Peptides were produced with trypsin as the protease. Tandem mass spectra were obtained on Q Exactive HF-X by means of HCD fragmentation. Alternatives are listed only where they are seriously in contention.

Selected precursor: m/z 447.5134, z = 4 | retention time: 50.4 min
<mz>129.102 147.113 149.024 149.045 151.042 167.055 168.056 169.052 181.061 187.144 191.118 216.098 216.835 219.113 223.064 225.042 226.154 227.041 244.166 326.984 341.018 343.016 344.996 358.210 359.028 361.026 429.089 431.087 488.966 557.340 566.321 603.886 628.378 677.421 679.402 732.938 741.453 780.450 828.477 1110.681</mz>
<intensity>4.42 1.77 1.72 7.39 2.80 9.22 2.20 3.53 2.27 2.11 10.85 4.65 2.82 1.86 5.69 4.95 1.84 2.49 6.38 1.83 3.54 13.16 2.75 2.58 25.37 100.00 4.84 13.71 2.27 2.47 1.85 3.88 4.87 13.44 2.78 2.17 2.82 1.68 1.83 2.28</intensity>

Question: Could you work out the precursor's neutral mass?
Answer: 1786.024 Da, i.e. (m/z − 1.00728) × 4.

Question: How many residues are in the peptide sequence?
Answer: 16 amino acid residues.

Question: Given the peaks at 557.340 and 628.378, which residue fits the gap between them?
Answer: The two peaks differ by 71.038; this matches alanine (A), residue mass 71.037.

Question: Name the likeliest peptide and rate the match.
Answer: AFSQFVRPLIAAKNPK - 99%

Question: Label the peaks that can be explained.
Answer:
| m/z | ion |
|---|---|
| 129.102 | y1-18 |
| 147.113 | y1 |
| 191.118 | a2 |
| 219.113 | b2 |
| 226.154 | y2-18 |
| 244.166 | y2 |
| 358.210 | y3 |
| 557.340 | y5 |
| 603.886 | y11(2+) |
| 628.378 | y6 |
| 677.421 | y12(2+) |
| 732.938 | y13-17(2+) |

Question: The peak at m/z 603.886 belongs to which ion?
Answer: Identity of m/z 603.886: y11(2+) - the last 11 residues (VRPLIAAKNPK), charge 2+.

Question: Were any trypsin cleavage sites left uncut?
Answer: 1 skipped, after K13.

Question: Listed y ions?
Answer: y1, y2, y3, y5, y6, y11 and y12.

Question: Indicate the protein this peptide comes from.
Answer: Chromodomain-helicase-DNA-binding protein 4 (Chd4, Q6PDQ2), residues 173 to 188.